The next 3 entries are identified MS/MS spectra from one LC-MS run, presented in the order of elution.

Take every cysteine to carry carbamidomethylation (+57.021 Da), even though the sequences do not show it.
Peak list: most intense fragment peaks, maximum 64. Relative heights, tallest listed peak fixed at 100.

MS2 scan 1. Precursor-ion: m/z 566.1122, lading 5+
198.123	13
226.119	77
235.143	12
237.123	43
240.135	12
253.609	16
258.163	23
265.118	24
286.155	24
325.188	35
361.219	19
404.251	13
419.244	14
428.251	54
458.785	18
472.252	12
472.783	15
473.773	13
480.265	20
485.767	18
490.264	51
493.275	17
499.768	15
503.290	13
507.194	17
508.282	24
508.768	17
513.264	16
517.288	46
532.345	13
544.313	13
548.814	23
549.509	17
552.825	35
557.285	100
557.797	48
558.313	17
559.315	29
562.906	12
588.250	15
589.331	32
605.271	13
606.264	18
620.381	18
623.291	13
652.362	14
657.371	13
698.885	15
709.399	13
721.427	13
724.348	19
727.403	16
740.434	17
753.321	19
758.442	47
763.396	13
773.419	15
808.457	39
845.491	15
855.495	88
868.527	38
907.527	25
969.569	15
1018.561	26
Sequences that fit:
#1 QGHNSVFLIKGDKVWVYPPEKKEK (prob. 0.90)
Mods: none; Theoretical neutral mass: 2825.5228 Da; Precursor error: +0.6 ppm; Order not shown by the fragments: Q1-V6, F7-V14, P19-E20, K22-K24
Interpreted peaks: 404.251 (y3); 532.345 (y4); 758.442 (y6); 855.495 (y7); 428.251 (y7^2+); 1018.561 (y8); 559.315 (y9^2+); 652.362 (y10^2+); 623.291 (b6); 258.163 (y4-NH3^2+); 740.434 (y6-H2O); 419.244 (y7-H2O^2+); 507.194 (b5-NH3); 253.609 (b5-H2O^2+); 606.264 (b6-NH3)

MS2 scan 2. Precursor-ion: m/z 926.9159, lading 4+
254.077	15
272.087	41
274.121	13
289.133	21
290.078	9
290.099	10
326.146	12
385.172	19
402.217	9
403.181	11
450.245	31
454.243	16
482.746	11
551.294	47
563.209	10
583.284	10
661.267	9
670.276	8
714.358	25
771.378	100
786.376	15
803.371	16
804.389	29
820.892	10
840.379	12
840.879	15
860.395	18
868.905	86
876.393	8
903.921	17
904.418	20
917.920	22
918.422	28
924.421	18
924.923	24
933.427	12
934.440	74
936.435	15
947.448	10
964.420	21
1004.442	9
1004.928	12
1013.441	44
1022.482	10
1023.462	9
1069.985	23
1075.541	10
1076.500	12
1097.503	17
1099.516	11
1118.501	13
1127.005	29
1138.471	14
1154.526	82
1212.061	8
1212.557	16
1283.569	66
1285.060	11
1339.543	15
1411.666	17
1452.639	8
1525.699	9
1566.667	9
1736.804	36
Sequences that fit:
#1 DSSLCK(carb)LCMGSGLNLCEPNNKEGYYGYTGAFR (prob. 0.90)
Mods: carbamylation on K6; Theoretical neutral mass: 3703.6164 Da; Precursor error: +4.9 ppm; Order not shown by the fragments: D1-S2, K6-M9, G10-S11, P18-N19, G29-R32
Interpreted peaks: 450.245 (y4); 551.294 (y5); 714.358 (y6); 771.378 (y7); 934.440 (y8); 1097.503 (y9); 1154.526 (y10); 1283.569 (y11); 1411.666 (y12); 1525.699 (y13); 1736.804 (y15); 868.905 (y15^2+); 933.427 (y16^2+); 1013.441 (y17^2+); 1069.985 (y18^2+); 1127.005 (y19^2+); 1212.061 (y21^2+); 876.393 (y30^4+); 290.099 (b3); 403.181 (b4); 563.209 (b5); 1138.471 (b9); 1339.543 (b12); 670.276 (b12^2+); 1452.639 (b13); 1566.667 (b14); 840.379 (b15^2+); 860.395 (y15-NH3^2+); 924.421 (y16-H2O^2+); 1004.442 (y17-H2O^2+); 1004.928 (y17-NH3^2+); 1118.501 (y19-NH3^2+); 272.087 (b3-H2O); 385.172 (b4-H2O); 661.267 (b12-H2O^2+); 274.121 (internal LC); 326.146 (internal PNN); 454.243 (internal PNNK); 583.284 (internal PNNKE); 840.879 (b15^2+ iso1); 924.923 (y16-H2O^2+ iso1); 1212.557 (y21^2+ iso1)

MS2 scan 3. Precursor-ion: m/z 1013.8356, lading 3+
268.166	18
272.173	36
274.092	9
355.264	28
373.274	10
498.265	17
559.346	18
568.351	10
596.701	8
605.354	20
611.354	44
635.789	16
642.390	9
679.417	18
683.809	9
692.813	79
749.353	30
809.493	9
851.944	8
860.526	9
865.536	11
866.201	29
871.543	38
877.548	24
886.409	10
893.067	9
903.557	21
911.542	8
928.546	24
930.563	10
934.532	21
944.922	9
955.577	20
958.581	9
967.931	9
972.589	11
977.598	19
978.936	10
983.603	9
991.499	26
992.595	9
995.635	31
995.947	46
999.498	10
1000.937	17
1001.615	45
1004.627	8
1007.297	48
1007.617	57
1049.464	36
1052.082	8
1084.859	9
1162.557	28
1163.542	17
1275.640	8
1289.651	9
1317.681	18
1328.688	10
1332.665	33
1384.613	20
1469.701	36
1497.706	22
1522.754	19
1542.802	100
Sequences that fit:
#1 SCHTGLGRSAGWNIPIGLLYCDLPEPR (prob. 0.90)
Mods: only the fixed ones; Theoretical neutral mass: 3038.4855 Da; Precursor error: -0.2 ppm; Order not shown by the fragments: S1-W12, P15-I16, C21-D22, P24-E25, P26-R27
Interpreted peaks: 272.173 (y2); 498.265 (y4); 611.354 (y5); 886.409 (y7); 1049.464 (y8); 1162.557 (y9); 1275.640 (y10); 1332.665 (y11); 1542.802 (y13); 635.789 (b12^2+); 1384.613 (b13); 692.813 (b13^2+); 1497.706 (b14); 749.353 (b14^2+); 683.809 (b13-H2O^2+); 1469.701 (a14); 268.166 (internal PIG)

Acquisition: Sample from Homo sapiens. The digesting enzyme was trypsin. For these spectra the fragmentation method was HCD.